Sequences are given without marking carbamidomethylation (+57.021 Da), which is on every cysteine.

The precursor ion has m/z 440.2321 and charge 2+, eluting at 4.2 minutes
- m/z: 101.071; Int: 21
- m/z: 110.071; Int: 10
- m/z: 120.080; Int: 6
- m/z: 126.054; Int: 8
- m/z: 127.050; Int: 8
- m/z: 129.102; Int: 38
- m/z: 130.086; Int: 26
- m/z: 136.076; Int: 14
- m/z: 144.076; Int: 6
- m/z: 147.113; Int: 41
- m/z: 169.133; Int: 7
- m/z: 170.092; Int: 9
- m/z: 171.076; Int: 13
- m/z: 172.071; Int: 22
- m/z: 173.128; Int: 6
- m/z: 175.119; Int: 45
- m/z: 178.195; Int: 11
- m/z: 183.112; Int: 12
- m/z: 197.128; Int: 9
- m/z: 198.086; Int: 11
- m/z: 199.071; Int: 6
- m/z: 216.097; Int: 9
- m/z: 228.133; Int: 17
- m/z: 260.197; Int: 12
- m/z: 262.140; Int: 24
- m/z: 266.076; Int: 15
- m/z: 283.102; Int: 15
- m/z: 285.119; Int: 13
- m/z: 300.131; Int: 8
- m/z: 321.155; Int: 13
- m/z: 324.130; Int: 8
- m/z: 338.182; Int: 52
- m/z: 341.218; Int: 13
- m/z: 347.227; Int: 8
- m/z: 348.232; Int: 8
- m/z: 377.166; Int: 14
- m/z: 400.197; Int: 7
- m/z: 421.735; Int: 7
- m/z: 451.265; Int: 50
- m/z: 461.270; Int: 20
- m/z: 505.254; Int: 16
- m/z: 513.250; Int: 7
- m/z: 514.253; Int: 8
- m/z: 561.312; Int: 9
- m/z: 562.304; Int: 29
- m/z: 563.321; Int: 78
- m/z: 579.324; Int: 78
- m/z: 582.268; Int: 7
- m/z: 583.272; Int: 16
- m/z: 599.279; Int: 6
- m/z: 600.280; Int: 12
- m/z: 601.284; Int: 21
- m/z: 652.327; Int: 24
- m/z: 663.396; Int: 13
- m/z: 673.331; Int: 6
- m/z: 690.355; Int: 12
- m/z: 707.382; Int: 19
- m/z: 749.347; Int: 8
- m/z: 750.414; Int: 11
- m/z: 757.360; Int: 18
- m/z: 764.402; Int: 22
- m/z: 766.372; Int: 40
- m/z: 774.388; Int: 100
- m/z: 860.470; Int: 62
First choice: LNFKDDK (fairly confident)
Mods: none; Molecular formula: C39H62N10O13; Calculated mass: 878.4498 Da; Precursor mass error: -0.2 ppm; Explained intensity: 19%; Measured neutral mass: 878.450 Da
What each peak is: 147.113 -> y1, 262.140 -> y2, 377.166 -> y3, 652.327 -> y5, 766.372 -> y6, 228.133 -> b2, 129.102 -> y1-H2O, 130.086 -> y1-NH3, 749.347 -> y6-NH3, 120.080 -> imm F

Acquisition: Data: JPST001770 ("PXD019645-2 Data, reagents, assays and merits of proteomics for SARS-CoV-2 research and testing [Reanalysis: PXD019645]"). Protease used: trypsin. Acquisition instrument: Orbitrap Fusion Lumos.